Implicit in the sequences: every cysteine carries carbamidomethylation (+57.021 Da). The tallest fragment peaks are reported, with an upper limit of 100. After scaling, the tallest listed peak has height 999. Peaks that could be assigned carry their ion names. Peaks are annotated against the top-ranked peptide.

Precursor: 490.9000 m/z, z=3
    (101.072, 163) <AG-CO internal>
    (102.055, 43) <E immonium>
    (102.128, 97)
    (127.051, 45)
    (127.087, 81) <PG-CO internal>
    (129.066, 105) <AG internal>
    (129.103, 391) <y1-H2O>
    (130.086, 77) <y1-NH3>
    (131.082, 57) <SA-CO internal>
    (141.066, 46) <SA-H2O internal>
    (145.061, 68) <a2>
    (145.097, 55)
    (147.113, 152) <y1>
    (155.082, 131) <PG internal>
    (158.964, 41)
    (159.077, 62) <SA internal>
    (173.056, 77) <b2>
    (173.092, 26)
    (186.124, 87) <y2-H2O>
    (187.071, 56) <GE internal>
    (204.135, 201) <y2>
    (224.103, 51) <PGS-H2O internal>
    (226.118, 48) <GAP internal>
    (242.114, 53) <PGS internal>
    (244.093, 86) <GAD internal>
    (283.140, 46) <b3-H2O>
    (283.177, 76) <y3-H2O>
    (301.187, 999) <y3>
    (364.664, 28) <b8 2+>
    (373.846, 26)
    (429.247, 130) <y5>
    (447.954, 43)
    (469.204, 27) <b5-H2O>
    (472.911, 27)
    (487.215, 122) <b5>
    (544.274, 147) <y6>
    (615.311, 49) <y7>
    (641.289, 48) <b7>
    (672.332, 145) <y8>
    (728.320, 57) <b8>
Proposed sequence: GDKGEPGSAGADGAPGK - 99%
Formula: C59H95N19O25
Matched intensity: 92%
Backbone bonds with an ion: 11 of 16
From protein: Collagen type III alpha 1 chain (COL3A1, A0A9L0T3T3)
Taxon: Equus caballus
Precursor neutral mass: 1469.678 Da
Residues whose order the peaks leave open: G1-D2, K3-E5, P6-G7, G13-A14

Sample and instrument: The biological material was derived from Equus caballus. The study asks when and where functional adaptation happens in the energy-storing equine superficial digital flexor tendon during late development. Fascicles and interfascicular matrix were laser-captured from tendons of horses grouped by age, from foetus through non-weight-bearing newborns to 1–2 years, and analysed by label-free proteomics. The sample was digested using trypsin. Spectra from Q Exactive.